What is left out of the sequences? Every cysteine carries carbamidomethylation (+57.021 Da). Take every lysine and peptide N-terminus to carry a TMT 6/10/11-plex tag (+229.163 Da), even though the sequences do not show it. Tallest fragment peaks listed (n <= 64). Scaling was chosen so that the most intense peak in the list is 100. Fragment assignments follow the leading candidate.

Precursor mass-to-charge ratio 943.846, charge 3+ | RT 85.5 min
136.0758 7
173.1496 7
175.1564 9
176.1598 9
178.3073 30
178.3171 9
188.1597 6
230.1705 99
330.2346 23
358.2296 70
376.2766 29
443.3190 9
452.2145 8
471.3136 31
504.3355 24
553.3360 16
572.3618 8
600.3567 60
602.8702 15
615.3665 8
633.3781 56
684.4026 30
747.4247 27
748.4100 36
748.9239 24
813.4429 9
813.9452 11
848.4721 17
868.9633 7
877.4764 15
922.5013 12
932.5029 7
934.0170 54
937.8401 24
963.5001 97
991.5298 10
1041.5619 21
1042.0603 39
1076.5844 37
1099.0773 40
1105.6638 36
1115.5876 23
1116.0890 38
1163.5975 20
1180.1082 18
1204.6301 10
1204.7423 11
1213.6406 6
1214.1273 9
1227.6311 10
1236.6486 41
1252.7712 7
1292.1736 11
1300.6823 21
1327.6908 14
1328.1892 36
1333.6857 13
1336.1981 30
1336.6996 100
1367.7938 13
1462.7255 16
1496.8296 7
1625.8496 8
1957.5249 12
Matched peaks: 136.0758 -> Imm-Y; 230.1705 -> tag ion; 330.2346 -> a1+; 358.2296 -> b1+; 376.2766 -> y1+; 443.3190 -> a2+; 471.3136 -> b2+; 504.3355 -> y2+; 553.3360 -> y5++; 572.3618 -> a3+; 600.3567 -> b3+; 602.8702 -> y6++; 615.3665 -> y3-H2O+; 633.3781 -> y3+; 684.4026 -> y7++; 747.4247 -> b4+; 748.4100 -> y4+; 748.9239 -> y8++; 813.4429 -> y9++; 813.9452 -> y9++ isotope; 848.4721 -> b5+; 868.9633 -> y10-NH3++; 877.4764 -> y10++; 934.0170 -> y11++; 937.8401 -> prec-H2O+++; 963.5001 -> b6+; 991.5298 -> y12++; 1041.5619 -> b13++; 1042.0603 -> y13++; 1076.5844 -> b7+; 1099.0773 -> b14++; 1105.6638 -> y5+; 1115.5876 -> y14++; 1116.0890 -> y14++ isotope; 1163.5975 -> b15++; 1180.1082 -> y15++; 1204.7423 -> y6+; 1227.6311 -> b16++; 1236.6486 -> y16++; 1333.6857 -> b9+; 1367.7938 -> y7+; 1462.7255 -> b10+; 1496.8296 -> y8+
Ranked matches: {"QLEFTDIQEEYVKDEQK": "99%"}
Mods: only the fixed ones; Molecular formula: C118[13C]12H204N25[15N]3O41; Share of listed intensity explained: 77%; Observed mass: 2828.516 Da; Residues whose order the peaks leave open: none

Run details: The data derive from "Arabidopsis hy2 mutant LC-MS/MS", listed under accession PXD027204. The biological source of the sample is Arabidopsis thaliana. Sample conditions: strain: Col-4; material: seedlings; genotype: wild type; medium: half-strength Murashige and Skoog, 1% sucrose, agar; fraction: 5. Enzyme: trypsin. Note that the data were acquired on Orbitrap Fusion Lumos with HCD fragmentation.